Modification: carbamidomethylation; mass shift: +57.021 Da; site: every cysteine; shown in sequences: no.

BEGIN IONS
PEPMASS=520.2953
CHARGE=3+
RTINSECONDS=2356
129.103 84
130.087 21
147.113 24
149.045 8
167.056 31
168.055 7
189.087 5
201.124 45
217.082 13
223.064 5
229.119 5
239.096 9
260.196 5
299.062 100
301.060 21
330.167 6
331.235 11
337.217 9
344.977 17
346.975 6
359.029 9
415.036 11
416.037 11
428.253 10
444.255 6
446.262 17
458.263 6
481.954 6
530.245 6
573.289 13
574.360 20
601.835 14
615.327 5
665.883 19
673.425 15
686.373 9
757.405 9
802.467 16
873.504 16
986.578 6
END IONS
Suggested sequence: DIKSELAEVKDALK (confidence 99%)
Mods: none
Chemical formula: C68H119N17O24
Matched intensity: 62%
Bonds covered: 12 of 13
Protein match: EMILIN-2 (EMILIN2, A0A0B8RTQ8)
Species: Sus scrofa
Ions assigned:
y1-18	129.103
a2	201.124
y1	147.113
y1-17	130.087
y5	574.360
y12^2	665.883
y4	446.262
y8	873.504
y7	802.467
y6	673.425
y11^2	601.835
b5	573.289
internal SE	217.082
y3	331.235
y4-18	428.253
y6^2	337.217
b7	757.405
b6	686.373
internal SEL	330.167
y13^3	481.954
y12^3	444.255
internal IKSE	458.263
internal SE-28	189.087
b2	229.119
y2	260.196

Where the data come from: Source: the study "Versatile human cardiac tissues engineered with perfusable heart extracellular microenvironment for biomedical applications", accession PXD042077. The sample comes from Sus scrofa domesticus. Experimental condition: material: decellularized heart extracellular matrix hydrogel. Digest: trypsin. Fragmentation was carried out by HCD, with Q Exactive HF as the instrument.